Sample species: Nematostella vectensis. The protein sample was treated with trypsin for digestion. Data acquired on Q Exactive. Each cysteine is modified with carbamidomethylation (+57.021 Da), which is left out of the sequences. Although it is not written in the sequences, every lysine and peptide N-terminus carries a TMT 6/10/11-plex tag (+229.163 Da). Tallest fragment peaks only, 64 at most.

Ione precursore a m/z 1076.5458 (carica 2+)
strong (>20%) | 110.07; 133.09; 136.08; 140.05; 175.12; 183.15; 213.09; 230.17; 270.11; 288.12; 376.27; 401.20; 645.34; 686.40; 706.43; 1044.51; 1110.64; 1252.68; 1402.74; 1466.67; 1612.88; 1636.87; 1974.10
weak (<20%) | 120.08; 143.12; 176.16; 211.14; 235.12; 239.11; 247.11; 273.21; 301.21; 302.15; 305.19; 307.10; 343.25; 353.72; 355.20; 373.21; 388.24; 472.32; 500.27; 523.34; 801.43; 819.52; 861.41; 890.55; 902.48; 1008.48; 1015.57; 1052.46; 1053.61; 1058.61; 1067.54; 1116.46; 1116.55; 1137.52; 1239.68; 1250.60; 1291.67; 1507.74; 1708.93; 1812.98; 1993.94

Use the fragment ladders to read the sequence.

The uncharged mass of the precursor at m/z 1076.5458 (2+) is 2151.077 Da.

The y series goes from the C-terminus, and its starting value is water plus a proton (19.018):
y1 376.27: +357.25 = K(+229.16)
y2 523.34: +147.07 = F
y3 686.40: +163.06 = Y
y4 801.43: +115.03 = D
y5 902.48: +101.05 = T
y6 1015.57: +113.09 = L/I
y8 1291.67: +276.10 = tentatively E + F, order unknown
y10 1507.74: +216.07 = tentatively D + T, or E + S, order unknown
The last y ion falls 644.34 short of MH+, which corresponds to residues not identified by this step

b-ion series, N-terminus onward, starting at 1.007 (a proton):
b1 301.21: +300.20 = A with the terminal +229.16
b2 388.24: +87.03 = S
b4 645.34: +257.10 = tentatively A + W, or C(+57.02) + P, or E + Q, order unknown
b6 861.41: +216.07 = tentatively D + T, or E + S, order unknown
b7 1008.48: +147.07 = F
b8 1137.52: +129.04 = E
b9 1250.60: +113.08 = L/I
b11 1466.67: +216.07 = tentatively D + T, or E + S, order unknown
MH+ less water exceeds the last b ion by 667.40, corresponding to residues not identified by this step

So far the sequence reads AS[gap 257.10][gap 216.07]FELTDYFK, with masses in place of the unread parts. Mass does not tell L from I, so L stands for either.

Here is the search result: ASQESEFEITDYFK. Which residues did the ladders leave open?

Gap 257.10 -> QE (257.101)
Gap 216.07 -> SE (216.075)
Whole peptide: calculated 2151.078 Da, measured 2151.077.

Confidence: 0.99
Ion assignments: 120.08: imm F | 136.08: imm Y | 230.17: intact tag | 273.21: a1 | 301.21: b1 | 376.27: y1 | 388.24: b2 | 523.34: y2 | 645.34: b4 | 686.40: y3 | 801.43: y4 | 861.41: b6 | 902.48: y5 | 1008.48: b7 | 1015.57: y6 | 1067.54: parent-H2O^2 | 1137.52: b8 | 1250.60: b9 | 1291.67: y8 | 1466.67: b11 | 1507.74: y10